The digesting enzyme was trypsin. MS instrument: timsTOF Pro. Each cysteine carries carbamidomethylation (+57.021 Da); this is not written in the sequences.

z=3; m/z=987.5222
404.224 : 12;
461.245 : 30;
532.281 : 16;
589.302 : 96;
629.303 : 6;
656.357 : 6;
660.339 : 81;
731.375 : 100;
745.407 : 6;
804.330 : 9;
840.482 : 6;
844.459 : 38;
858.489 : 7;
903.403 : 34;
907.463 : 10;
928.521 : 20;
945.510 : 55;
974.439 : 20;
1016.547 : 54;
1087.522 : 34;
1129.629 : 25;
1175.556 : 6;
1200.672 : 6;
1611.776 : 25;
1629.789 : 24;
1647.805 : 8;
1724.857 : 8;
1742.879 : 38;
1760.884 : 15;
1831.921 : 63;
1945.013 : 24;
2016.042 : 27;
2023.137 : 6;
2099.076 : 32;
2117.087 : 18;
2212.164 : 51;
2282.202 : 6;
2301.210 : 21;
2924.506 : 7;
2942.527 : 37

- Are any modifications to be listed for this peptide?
  No.

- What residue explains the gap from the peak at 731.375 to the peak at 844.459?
  The residue matching the gap of 113.084 is leucine or isoleucine (L/I), residue mass 113.084.

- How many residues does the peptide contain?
  It contains 32 residues.

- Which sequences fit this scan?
  - IASSSDENVAISTLGTTLALATLAAGAGGATR (high, 99%)

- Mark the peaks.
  [(731.38, "y9"), (589.30, "y7"), (660.34, "y8"), (1831.92, "b19"), (945.51, "y11"), (1016.55, "y12"), (2212.16, "b23-H2O"), (1742.88, "b18-H2O"), (844.46, "y10"), (903.40, "b9"), (1087.52, "b11"), (2099.08, "b22-H2O"), (461.25, "y5"), (2016.04, "b21"), (1129.63, "y13"), (1629.79, "b17-H2O"), (1945.01, "b20"), (2301.21, "b24"), (974.44, "b10"), (2117.09, "b22"), (532.28, "y6"), (1760.88, "b18"), (404.22, "y4"), (804.33, "b8"), (1647.81, "b17"), (1200.67, "y14")]

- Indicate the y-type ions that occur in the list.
  y4, y5, y6, y7, y8, y9, y10, y11, y12, y13 and y14.

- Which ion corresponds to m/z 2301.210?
  m/z 2301.210 = b24; the first 24 residues (IASSSDENVAISTLGTTLALATLA), charge 1+.

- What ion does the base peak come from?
  It is y9 at m/z 731.375: the last 9 residues (AAGAGGATR), charge 1+.

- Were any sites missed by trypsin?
  None.